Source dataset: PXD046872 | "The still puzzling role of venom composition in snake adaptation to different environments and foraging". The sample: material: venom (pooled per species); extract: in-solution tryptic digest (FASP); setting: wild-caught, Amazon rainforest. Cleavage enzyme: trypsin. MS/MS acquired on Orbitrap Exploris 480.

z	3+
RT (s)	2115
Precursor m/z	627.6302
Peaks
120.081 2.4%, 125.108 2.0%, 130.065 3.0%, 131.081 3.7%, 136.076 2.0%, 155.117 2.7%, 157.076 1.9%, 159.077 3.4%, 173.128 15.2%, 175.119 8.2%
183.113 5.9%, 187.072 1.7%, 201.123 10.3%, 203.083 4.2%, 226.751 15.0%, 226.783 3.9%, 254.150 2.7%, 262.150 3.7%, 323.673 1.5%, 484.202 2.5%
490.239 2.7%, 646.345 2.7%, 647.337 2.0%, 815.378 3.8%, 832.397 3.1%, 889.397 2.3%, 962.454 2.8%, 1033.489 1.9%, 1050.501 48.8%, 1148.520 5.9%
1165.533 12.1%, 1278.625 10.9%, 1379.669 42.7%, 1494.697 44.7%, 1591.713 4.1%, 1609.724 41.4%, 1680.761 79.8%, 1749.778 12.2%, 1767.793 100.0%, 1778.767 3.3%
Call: LSADDTLDAFGEWRER
Certainty: secure
Mods: none
Monoisotopic mass: 1879.8701 Da
Explained intensity: 91%
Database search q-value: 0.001
Stretches of unproven order: G11-E12, W13-E15
Marked peaks: y(1)+ 175.119 | y(4)+ 646.345 | y(4)++ 323.673 | y(6)+ 832.397 | y(7)++ 490.239 | y(8)+ 1050.501 | y(9)+ 1165.533 | y(10)+ 1278.625 | y(11)+ 1379.669 | y(12)+ 1494.697 | y(13)+ 1609.724 | y(14)+ 1680.761 | y(15)+ 1767.793 | b(2)+ 201.123 | y(6)-NH3+ 815.378 | y(7)-NH3+ 962.454 | y(8)-NH3+ 1033.489 | y(9)-NH3+ 1148.520 | y(13)-H2O+ 1591.713 | y(15)-H2O+ 1749.778 | b(2)-H2O+ 183.113 | b(3)-H2O+ 254.150 | b(5)-H2O+ 484.202 | a(2)+ 173.128 | int(SA-CO) 131.081 | int(SA) 159.077 | int(AD) 187.072 | imm. F 120.081